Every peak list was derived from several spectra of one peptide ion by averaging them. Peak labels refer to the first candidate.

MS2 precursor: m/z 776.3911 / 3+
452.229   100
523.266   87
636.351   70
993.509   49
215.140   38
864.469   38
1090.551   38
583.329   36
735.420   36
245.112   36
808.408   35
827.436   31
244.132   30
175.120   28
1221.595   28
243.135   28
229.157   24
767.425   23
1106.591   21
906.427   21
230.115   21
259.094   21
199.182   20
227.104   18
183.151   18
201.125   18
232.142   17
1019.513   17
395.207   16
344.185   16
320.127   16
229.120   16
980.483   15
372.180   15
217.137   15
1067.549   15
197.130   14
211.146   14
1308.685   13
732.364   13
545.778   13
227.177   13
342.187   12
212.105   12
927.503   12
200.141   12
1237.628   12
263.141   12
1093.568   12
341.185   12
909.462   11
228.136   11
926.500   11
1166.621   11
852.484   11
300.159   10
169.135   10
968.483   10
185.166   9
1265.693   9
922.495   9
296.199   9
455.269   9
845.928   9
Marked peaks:
175.120: y1+ +R
232.142: y2+ +G
395.207: y3+ +Y
452.229: y4+ +G
523.266: y5+ +A
636.351: y6+ +L
735.420: y7+ +V
864.469: y8+ +E
993.509: y9+ +E
1106.591: y10+ +L
1237.628: y11+ +M
227.177: b2+ +LL
906.427: b8+
1019.513: b9+ +I
1090.551: b10+ +A
1221.595: b11+ +M
199.182: a2+
201.125: int. EV-CO
215.140: int. LE-CO
229.120: int. EV
243.135: int. LE
259.094: int. EE
372.180: int. LEE
Best hit: LLQSGEDYIAMLEEVLAGYGR (confidence 99%)
Molecular formula: C103H163N25O34S
Calculated monoisotopic mass: 2326.1515 Da
Intensity explained: 54%
Cleavages seen: 14 of 20

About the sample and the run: Taxonomy: Escherichia coli. The technique used to fragment the peptides was HCD.